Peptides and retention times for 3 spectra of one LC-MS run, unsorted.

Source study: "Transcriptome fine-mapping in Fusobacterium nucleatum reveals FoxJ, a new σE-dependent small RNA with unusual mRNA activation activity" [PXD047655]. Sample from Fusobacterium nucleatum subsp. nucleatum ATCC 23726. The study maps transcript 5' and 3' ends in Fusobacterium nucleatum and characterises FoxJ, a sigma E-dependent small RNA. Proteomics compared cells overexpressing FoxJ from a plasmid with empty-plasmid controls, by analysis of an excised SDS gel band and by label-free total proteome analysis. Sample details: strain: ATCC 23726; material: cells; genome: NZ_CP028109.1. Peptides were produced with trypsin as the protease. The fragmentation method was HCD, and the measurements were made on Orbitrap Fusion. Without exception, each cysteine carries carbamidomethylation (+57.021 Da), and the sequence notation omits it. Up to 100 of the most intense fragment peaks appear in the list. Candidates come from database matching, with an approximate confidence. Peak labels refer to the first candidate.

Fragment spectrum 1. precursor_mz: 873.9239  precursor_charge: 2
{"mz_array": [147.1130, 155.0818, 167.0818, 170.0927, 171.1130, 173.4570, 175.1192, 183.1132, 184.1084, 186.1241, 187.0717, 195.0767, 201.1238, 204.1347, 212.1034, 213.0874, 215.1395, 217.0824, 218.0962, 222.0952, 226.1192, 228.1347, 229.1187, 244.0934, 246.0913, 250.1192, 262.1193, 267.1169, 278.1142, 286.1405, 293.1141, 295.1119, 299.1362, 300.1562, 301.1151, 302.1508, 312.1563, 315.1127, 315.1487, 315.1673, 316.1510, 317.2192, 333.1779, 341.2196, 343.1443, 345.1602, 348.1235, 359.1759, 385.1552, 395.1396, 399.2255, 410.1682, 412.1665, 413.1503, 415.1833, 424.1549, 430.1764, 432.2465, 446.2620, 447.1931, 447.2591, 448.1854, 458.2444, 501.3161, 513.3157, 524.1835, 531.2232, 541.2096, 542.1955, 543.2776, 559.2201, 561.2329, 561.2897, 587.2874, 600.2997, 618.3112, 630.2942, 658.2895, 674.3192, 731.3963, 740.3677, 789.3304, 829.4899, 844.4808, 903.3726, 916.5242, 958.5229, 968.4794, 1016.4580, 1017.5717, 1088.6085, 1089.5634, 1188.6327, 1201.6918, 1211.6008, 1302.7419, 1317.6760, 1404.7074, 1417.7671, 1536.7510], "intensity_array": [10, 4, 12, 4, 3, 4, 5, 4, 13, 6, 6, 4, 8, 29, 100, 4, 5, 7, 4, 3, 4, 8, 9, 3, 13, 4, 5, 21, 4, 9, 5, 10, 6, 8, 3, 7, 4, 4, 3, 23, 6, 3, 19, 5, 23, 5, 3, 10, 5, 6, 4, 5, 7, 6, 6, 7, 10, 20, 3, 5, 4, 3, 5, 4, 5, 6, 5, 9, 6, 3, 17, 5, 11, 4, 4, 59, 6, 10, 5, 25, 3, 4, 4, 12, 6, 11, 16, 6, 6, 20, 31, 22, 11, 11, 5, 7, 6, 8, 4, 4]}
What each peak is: 147.1130 y1, 171.1130 IG internal, 184.1084 a2, 186.1241 y2-H2O, 187.0717 GE internal, 195.0767 b2-NH3, 201.1238 EV-CO internal, 204.1347 y2, 212.1034 b2, 217.0824 SE internal, 218.0962 NM-CO internal, 228.1347 NL internal, 229.1187 EV internal, 246.0913 NM internal, 286.1405 GEV internal, 300.1562 IGE internal, 315.1487 a3, 315.1673 y3-H2O, 316.1510 y3-NH3, 333.1779 y3, 341.2196 NLI internal, 343.1443 b3, 345.1602 VMN internal, 348.1235 MSE internal, 359.1759 MNL internal, 399.2255 IGEV internal, 412.1665 b4-H2O, 413.1503 b4-NH3, 415.1833 GEVE internal, 430.1764 b4, 432.2465 y4, 447.1931 MSEV internal, 458.2444 VMNL internal, 531.2232 a5, 541.2096 b5-H2O, 542.1955 b5-NH3, 543.2776 y5-H2O, 559.2201 b5, 561.2897 y5, 600.2997 y6-H2O, 618.3112 y6, 630.2942 a6, 658.2895 b6, 731.3963 y7, 789.3304 b7, 844.4808 y8, 903.3726 b8, 958.5229 y9, 1016.4580 b9, 1089.5634 y10, 1188.6327 y11, 1317.6760 y12, 1404.7074 y13
Best hit: PNMSEVMNLIGEVEGK
Match probability: 99%
Also possible: none
Elution time: 130.6 minutes

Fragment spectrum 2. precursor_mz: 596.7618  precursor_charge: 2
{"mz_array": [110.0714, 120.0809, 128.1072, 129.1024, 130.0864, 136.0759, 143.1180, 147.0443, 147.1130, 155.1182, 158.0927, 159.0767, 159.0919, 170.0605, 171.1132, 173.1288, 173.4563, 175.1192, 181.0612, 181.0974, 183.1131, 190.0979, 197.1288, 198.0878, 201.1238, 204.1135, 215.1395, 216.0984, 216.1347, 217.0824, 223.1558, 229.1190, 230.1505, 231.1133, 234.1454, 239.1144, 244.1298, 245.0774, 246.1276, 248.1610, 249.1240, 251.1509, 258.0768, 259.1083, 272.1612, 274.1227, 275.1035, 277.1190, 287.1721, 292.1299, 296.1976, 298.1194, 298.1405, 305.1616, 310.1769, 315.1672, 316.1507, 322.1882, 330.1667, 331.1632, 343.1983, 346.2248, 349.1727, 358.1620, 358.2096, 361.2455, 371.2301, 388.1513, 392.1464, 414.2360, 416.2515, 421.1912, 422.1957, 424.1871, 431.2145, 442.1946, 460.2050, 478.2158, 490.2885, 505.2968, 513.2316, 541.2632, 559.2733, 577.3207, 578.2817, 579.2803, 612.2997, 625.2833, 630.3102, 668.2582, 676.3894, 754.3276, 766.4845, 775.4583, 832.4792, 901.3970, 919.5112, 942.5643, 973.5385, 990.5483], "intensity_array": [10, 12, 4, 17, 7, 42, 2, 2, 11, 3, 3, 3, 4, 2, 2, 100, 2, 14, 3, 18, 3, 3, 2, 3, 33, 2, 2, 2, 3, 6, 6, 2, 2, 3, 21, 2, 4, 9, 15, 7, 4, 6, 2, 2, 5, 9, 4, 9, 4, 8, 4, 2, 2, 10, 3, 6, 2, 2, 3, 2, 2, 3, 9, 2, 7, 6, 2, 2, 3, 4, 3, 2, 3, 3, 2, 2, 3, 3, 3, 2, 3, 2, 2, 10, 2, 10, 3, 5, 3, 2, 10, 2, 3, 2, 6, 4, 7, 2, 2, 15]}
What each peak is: 120.0809 Imm-F, 129.1024 y1-H2O, 130.0864 y1-NH3, 136.0759 Imm-Y, 147.1130 y1, 216.1347 y2-H2O, 234.1454 y2, 274.1227 b2-H2O, 275.1035 b2-NH3, 292.1299 b2, 331.1632 y3-H2O, 349.1727 y3, 392.1464 FEN(deam) internal, 421.1912 b3-H2O, 424.1871 FEF internal, 442.1946 y7-H2O²⁺, 460.2050 y4-H2O, 478.2158 y4, 625.2833 y5, 754.3276 y6, 901.3970 y7
Best hit: YQFEFEN(deam)SK
Match probability: 99%
Also possible: none
Elution time: 72.6 minutes

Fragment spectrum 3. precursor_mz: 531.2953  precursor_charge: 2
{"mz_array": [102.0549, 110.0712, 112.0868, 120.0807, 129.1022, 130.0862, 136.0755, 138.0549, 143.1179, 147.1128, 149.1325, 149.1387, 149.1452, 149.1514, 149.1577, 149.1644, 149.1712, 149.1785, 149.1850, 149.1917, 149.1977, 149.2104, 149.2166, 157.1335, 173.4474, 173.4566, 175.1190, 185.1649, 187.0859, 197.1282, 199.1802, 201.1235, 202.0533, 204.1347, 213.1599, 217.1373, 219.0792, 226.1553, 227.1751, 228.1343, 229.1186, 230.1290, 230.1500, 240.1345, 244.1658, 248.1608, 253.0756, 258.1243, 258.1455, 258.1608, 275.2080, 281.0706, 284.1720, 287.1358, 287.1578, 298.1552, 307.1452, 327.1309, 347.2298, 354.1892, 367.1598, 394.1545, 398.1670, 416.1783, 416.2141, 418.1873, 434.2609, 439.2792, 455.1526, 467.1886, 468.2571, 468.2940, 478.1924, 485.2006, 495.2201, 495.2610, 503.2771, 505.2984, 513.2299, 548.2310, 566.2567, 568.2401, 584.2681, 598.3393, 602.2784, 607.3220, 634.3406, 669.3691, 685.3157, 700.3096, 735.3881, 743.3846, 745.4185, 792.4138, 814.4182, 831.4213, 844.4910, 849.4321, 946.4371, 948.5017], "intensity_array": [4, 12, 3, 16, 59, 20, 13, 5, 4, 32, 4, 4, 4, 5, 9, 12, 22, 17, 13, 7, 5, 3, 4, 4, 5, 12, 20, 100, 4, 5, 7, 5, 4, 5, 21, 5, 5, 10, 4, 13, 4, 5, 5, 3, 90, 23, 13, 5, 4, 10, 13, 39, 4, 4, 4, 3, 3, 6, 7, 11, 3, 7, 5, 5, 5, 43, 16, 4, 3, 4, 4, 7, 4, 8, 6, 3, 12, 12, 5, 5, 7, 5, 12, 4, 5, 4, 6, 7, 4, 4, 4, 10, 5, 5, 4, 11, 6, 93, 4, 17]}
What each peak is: 102.0549 Imm-E, 129.1022 y1-H2O, 130.0862 y1-NH3, 147.1128 y1, 185.1649 a2, 213.1599 b2, 230.1500 y2-H2O, 240.1345 ASV-H2O internal, 248.1608 y2, 258.1455 ASV internal, 347.2298 y3, 416.2141 y9-H2O²⁺, 434.2609 y4, 505.2984 y5, 634.3406 y6, 735.3881 y7, 792.4138 y8, 831.4213 y9-H2O, 849.4321 y9, 948.5017 y10
Best hit: IVGGTEASVTK
Match probability: 99%
Also possible: none
Elution time: 38.0 minutes